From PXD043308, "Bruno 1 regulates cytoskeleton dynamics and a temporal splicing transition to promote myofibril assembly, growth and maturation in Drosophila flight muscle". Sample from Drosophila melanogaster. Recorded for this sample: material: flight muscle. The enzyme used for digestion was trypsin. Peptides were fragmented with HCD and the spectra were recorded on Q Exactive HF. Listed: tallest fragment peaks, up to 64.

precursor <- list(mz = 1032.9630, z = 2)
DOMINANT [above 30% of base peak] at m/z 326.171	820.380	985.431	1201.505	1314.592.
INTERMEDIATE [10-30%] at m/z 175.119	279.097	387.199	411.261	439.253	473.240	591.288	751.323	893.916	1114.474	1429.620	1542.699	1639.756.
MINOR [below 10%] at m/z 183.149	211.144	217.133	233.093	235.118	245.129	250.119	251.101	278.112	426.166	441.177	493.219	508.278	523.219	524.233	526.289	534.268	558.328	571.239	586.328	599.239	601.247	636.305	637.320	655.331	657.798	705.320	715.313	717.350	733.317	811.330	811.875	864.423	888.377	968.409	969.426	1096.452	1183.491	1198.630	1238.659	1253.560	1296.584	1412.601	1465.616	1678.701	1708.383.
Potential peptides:
#1 YDFPLDISEPHC(+57.02)GFPDR 0.99
Chemical formula: C93H129N23O29S
Calculated mass: 2063.9047 Da
Mass error: +3.3 ppm
Explained intensity: 87%
Cleavages seen: 14 of 16
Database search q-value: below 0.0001
Protein: Larval serum protein 1 beta chain (Lsp1beta, P11996)
Protein positions: 659-675
Order taken from the database: Y1-D2, P15-D16
Assignments:
y1 175.119
y3 387.199
y4 534.268
y5 591.288
y7 888.377
y8 985.431
y8^2 493.219
y9 1114.474
y10 1201.505
y12 1429.620
y12^2 715.313
y13 1542.699
y14 1639.756
y14^2 820.380
y15^2 893.916
b2 279.097
b3 426.166
b4 523.219
b5 636.305
b6 751.323
b11 1314.592
b11^2 657.798
y8-NH3 968.409
y10-H2O 1183.491
y12-NH3 1412.601
b6-H2O 733.317
b11-H2O 1296.584
a2 251.101
int. PL-CO 183.149
int. PL 211.144
int. FP-CO 217.133
int. PH 235.118
int. FP 245.129
int. PLD 326.171
int. PLDI 439.253
int. DFPL 473.240
int. PLDIS 526.289
int. PHC(+57.02)GF 599.239
int. PLDISE 655.331